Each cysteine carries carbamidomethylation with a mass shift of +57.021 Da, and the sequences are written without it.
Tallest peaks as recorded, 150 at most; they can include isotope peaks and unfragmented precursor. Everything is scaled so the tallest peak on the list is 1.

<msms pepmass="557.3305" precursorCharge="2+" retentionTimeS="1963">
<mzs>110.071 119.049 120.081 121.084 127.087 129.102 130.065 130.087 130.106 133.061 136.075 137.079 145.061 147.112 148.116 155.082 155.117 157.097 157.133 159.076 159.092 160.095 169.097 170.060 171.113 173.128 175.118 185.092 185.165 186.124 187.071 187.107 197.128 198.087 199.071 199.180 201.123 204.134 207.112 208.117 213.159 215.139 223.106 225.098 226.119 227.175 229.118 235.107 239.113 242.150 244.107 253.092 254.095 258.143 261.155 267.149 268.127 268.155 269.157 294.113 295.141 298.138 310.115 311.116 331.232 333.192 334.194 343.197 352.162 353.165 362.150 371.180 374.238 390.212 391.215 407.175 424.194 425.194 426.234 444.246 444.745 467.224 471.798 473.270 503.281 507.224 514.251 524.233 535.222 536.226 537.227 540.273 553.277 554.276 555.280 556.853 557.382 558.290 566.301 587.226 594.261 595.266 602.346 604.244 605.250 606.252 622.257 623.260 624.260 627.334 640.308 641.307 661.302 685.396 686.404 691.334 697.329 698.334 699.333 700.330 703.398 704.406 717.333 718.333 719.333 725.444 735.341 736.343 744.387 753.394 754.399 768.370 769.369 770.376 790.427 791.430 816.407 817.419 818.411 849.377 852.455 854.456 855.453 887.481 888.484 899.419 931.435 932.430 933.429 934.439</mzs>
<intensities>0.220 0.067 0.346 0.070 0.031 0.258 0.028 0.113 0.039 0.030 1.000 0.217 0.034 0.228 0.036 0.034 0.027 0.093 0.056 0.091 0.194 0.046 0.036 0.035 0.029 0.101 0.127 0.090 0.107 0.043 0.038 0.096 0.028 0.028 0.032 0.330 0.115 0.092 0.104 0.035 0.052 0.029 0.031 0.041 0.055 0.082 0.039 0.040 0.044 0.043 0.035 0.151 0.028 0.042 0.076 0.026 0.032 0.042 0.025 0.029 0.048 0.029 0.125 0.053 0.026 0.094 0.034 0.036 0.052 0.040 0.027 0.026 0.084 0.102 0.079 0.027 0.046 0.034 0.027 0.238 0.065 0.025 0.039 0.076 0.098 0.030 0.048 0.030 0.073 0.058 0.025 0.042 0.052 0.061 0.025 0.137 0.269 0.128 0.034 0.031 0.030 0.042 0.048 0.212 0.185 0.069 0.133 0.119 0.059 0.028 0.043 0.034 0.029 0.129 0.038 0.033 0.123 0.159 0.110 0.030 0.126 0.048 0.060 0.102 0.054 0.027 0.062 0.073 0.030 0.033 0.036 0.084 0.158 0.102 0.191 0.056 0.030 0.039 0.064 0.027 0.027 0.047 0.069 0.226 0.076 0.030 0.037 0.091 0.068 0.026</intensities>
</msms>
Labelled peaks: y1-H2O (129.102) | y1-NH3 (130.087) | y1-H2O M+1 (130.106) | y1 (147.112) | y1 M+1 (148.116) | y2-H2O (186.124) | y2-NH3 (187.107) | a2 (199.180) | y2 (204.134) | b2 (227.175) | y3 (261.155) | y7-H2O 2+ (343.197) | y4 (374.238) | y9 2+ (444.246) | y9 2+ M+1 (444.745) | y5 (503.281) | int. PSTVE (514.251) | y6 (602.346) | int. PSTVEL (627.334) | y7 (703.398) | y7 M+1 (704.406) | y8 (790.427) | y8 M+1 (791.430) | y9 (887.481) | y9 M+1 (888.484)
Peptide matches: {"IIPSTVELGGK": "near certain, 99%"}
Modifications: none; Formula: C50H88N12O16; Theoretical neutral mass: 1112.6441 Da; Matched intensity: 23%; Bonds covered: 9 of 10; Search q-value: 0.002; Specificity: one end was not made by the enzyme

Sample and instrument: Digestion enzyme: trypsin. MS2 spectra: HCD, acquired on Q Exactive.